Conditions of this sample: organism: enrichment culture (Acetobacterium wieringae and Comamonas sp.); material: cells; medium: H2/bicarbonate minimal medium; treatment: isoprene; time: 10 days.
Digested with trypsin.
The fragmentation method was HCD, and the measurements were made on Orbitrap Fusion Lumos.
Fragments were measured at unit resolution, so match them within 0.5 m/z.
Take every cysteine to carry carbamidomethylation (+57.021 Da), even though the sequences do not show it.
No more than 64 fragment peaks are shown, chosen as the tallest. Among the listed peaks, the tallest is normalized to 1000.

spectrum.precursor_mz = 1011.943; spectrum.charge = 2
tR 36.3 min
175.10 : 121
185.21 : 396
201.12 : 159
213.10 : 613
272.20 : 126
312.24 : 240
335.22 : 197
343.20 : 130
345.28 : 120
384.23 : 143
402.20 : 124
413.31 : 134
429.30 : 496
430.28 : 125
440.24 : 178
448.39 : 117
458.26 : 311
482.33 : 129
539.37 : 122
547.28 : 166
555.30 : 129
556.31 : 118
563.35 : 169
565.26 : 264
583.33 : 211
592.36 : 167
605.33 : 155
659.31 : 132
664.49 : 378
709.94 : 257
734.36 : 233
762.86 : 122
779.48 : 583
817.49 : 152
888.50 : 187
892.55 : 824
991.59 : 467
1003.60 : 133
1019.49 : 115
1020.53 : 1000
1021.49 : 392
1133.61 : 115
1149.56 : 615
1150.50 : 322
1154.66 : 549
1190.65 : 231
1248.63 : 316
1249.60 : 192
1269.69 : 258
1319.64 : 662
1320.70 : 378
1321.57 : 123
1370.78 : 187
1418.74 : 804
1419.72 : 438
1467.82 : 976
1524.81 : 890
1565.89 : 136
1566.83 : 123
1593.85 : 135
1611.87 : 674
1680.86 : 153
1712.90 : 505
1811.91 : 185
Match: GDMGPFPMGNMAGTEGQGLR [fairly high, 90%]
PTMs: none | Monoisotopic mass: 2021.8758 Da | Explained intensity: 19% | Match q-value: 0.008 | Observed mass: 2021.871 Da | Order not fixed by the main ion series: G1-P5, P7-M8, G13-T14, E15-Q17, G18-L19
Annotation: 175.10 y1+ | 343.20 b4-H2O+ | 345.28 y3+ | 440.24 b5-H2O+ | 458.26 b5+ | 605.33 b6+ | 659.31 y6+ | 709.94 y14++ | 817.49 y8+ | 888.50 y9+ | 1019.49 y10+ | 1133.61 y11+ | 1190.65 y12+ | 1418.74 y14+ | 1419.72 y14+ isotope | 1565.89 y15+ | 1566.83 y15+ isotope